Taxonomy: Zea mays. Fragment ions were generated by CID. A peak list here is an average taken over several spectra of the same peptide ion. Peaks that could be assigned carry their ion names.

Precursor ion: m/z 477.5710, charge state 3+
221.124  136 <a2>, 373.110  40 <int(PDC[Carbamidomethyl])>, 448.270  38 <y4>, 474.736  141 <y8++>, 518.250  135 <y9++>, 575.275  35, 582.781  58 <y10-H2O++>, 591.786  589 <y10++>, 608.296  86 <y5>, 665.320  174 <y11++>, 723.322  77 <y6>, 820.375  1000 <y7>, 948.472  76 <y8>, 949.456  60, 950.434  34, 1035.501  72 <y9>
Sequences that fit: {"TFFSKPDC[Carbamidomethyl]LTSK": 0.99}
PTMs: carbamidomethylation on C8; Monoisotopic mass: 1429.6912 Da; Explained intensity: 95%